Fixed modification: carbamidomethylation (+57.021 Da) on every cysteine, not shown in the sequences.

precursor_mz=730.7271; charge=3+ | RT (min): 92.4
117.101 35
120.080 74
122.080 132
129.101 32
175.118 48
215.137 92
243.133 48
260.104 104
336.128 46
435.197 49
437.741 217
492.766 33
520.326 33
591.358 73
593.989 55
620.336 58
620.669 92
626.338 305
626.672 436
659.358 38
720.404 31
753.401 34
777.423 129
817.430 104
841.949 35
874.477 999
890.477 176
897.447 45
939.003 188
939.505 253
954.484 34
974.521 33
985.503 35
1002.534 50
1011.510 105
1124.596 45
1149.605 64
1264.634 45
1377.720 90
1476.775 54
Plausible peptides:
1. ELAPPGSTLSLIGHSAGGWLAR (90%)
Calculated mass: 2189.1593 Da
Precursor mass error: +0.1 ppm
Matched intensity: 43%
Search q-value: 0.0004
Taxon: Pisum sativum
Order not shown by the fragments: E1-L2, G6-L11, S15-A16, G17-A21
Labelled peaks:
y19+++ 13C	626.672
y19+++	626.338
y19++ 13C	939.505
y19++	939.003
y18++	890.477
y10+	1011.510
y8+	817.430
a2+	215.137
y1+	175.118
b2+	243.133
y11+	1124.596
y6+	659.358
y17++	841.949
y9+	954.484
y20++	974.521

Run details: Material from Lathyrus oleraceus was analysed. Experimental condition: material: chloroplast membrane fraction; extract: sucrose gradient membrane fraction, in-gel tryptic digest. The digestion used trypsin. Which instrument? Orbitrap Eclipse.